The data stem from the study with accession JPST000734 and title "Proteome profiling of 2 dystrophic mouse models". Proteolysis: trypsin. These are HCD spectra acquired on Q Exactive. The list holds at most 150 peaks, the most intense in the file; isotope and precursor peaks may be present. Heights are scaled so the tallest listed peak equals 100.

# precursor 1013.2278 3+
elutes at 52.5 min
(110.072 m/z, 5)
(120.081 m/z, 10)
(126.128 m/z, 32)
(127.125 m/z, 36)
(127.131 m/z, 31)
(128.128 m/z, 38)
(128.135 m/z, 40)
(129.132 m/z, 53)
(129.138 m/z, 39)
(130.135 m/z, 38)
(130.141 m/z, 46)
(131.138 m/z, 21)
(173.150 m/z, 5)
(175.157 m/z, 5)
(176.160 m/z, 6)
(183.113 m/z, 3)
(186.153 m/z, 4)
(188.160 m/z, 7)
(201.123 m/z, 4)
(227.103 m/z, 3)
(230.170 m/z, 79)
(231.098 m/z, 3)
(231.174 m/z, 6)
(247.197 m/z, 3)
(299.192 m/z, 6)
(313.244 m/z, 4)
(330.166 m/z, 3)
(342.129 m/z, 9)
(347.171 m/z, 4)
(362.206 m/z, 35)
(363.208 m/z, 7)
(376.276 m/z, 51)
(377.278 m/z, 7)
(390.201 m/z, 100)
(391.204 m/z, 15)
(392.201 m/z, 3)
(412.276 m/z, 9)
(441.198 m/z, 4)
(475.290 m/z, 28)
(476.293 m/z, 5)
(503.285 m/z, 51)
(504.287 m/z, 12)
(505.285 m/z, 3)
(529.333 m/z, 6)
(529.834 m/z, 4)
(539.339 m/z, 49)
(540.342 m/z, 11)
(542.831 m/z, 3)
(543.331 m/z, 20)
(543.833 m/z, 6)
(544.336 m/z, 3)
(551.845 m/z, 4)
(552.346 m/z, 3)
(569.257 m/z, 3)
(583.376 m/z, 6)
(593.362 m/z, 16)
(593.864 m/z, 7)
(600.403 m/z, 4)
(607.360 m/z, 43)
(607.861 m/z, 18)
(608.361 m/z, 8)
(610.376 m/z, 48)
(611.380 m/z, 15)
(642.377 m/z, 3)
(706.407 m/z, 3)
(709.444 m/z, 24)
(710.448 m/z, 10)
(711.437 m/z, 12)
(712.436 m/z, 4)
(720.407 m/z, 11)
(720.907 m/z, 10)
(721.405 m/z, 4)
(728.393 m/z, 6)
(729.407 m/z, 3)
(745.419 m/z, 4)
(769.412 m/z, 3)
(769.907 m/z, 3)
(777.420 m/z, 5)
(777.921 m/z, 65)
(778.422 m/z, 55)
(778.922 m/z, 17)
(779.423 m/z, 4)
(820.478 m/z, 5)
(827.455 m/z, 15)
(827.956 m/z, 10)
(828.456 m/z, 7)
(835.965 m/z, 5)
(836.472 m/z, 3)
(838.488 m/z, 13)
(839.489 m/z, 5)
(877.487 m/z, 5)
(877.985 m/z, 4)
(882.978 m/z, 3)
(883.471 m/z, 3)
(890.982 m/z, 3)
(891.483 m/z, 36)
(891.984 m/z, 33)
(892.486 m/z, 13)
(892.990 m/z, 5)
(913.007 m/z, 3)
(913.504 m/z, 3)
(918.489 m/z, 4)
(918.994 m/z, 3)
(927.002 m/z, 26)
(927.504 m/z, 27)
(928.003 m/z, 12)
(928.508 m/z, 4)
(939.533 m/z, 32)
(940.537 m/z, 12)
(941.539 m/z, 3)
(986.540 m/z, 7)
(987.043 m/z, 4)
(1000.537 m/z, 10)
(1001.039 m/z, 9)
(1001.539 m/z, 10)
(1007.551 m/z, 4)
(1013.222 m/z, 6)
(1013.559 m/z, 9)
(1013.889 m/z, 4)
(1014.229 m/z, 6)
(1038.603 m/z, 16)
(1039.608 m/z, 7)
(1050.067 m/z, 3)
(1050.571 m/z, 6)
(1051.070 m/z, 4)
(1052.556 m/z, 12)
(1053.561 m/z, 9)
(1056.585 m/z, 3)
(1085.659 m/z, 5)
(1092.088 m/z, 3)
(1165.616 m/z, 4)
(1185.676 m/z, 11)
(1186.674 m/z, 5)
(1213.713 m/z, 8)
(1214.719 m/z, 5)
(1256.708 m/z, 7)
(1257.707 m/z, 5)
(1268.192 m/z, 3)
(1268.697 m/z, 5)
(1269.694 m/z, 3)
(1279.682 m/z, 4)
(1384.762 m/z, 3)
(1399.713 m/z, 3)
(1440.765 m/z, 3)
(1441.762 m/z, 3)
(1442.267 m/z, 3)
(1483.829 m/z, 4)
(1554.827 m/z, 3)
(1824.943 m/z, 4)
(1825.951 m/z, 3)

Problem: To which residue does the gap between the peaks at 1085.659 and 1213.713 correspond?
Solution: The gap equals 128.054 and corresponds to glutamine (Q), which has a residue mass of 128.059.

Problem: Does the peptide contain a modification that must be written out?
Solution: Yes. The peptide carries the following: a TMT 6/10/11-plex tag on the N-terminus, carbamidomethylation on C1, a TMT 6/10/11-plex tag on K5 and a TMT 6/10/11-plex tag on K20.

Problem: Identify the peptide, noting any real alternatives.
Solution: [TMT6plex]-C[Carbamidomethyl]IPQK[TMT6plex]QPEDVQAFVTEVAYK[TMT6plex] (0.99)

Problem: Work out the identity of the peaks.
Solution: {"120.081": "F immonium", "126.128": "tag reporter", "127.125": "tag reporter", "127.131": "tag reporter", "128.128": "tag reporter", "128.135": "tag reporter", "129.132": "tag reporter", "129.138": "tag reporter", "130.135": "tag reporter", "130.141": "tag reporter", "131.138": "tag reporter", "183.113": "internal VT-H2O", "201.123": "internal VT", "227.103": "internal PE", "230.170": "intact tag", "231.098": "internal TE", "231.174": "intact tag M+1", "330.166": "internal VTE", "342.129": "internal PED", "347.171": "internal QAF", "362.206": "a1", "363.208": "a1 M+1", "376.276": "y1", "377.278": "y1 M+1", "390.201": "b1", "391.204": "b1 M+1", "441.198": "internal PEDV", "475.290": "a2", "476.293": "a2 M+1", "503.285": "b2", "504.287": "b2 M+1", "539.339": "y2", "540.342": "y2 M+1", "543.331": "b5^2+", "543.833": "b5^2+ M+1", "544.336": "b5^2+ M+2", "569.257": "internal PEDVQ", "583.376": "internal PQK[TMT6plex]", "607.360": "b6^2+", "607.861": "b6^2+ M+1", "608.361": "b6^2+ M+2", "610.376": "y3", "611.380": "y3 M+1", "709.444": "y4", "710.448": "y4 M+1", "711.437": "internal PQK[TMT6plex]Q", "712.436": "internal PQK[TMT6plex]Q M+1", "720.407": "b8^2+", "720.907": "b8^2+ M+1", "721.405": "b8^2+ M+2", "728.393": "b4", "769.412": "b9-NH3^2+", "769.907": "b9-NH3^2+ M+1", "777.921": "b9^2+", "778.422": "b9^2+ M+1", "778.922": "b9^2+ M+2", "779.423": "b9^2+ M+3", "820.478": "y5-H2O", "827.455": "b10^2+", "827.956": "b10^2+ M+1", "828.456": "b10^2+ M+2", "838.488": "y5", "839.489": "y5 M+1", "882.978": "b11-NH3^2+", "891.483": "b11^2+", "891.984": "b11^2+ M+1", "892.486": "b11^2+ M+2", "892.990": "b11^2+ M+3", "918.489": "b12-NH3^2+", "918.994": "b12-NH3^2+ M+1", "927.002": "b12^2+", "927.504": "b12^2+ M+1", "928.003": "b12^2+ M+2", "928.508": "b12^2+ M+3", "939.533": "y6", "940.537": "y6 M+1", "941.539": "y6 M+2", "1000.537": "b13^2+", "1001.039": "b13^2+ M+1", "1001.539": "b13^2+ M+2", "1007.551": "parent-NH3^3+", "1013.222": "parent^3+", "1013.559": "parent^3+ M+1", "1013.889": "parent^3+ M+2", "1014.229": "parent^3+ M+3", "1038.603": "y7", "1039.608": "y7 M+1", "1050.067": "b14^2+", "1050.571": "b14^2+ M+1", "1051.070": "b14^2+ M+2", "1085.659": "b5", "1092.088": "b15-NH3^2+", "1185.676": "y8", "1186.674": "y8 M+1", "1213.713": "b6", "1214.719": "b6 M+1", "1256.708": "y9", "1257.707": "y9 M+1", "1268.192": "y18^2+", "1268.697": "y18^2+ M+1", "1384.762": "y10", "1483.829": "y11", "1554.827": "b9", "1824.943": "y14", "1825.951": "y14 M+1"}